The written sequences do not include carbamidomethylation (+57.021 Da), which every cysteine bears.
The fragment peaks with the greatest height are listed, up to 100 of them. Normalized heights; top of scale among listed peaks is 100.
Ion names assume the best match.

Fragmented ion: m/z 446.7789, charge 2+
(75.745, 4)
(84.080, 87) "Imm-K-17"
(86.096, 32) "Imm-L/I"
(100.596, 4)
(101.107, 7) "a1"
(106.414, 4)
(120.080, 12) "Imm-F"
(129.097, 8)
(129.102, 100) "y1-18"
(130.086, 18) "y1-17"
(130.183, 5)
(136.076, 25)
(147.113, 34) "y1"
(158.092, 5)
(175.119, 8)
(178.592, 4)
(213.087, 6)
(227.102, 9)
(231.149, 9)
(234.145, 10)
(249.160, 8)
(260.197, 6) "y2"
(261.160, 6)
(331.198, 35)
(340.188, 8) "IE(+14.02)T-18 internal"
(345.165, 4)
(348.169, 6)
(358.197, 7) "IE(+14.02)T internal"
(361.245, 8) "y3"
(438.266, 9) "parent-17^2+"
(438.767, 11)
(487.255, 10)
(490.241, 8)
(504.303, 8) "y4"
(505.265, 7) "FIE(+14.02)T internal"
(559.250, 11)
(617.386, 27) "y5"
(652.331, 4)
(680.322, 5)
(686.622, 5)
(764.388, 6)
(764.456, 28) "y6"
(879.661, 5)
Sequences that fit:
1. KFIE(+14.02)TLK (0.80)
2. KFLE(+14.02)TLK (0.05)
Measured neutral mass: 891.543 Da

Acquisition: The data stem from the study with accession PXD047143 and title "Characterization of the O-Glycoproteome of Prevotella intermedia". The sample originates from Prevotella intermedia ATCC 25611 = DSM 20706. The sample: strain: ATCC 25611. Digested with trypsin. The mass spectrometer was Orbitrap Fusion Lumos.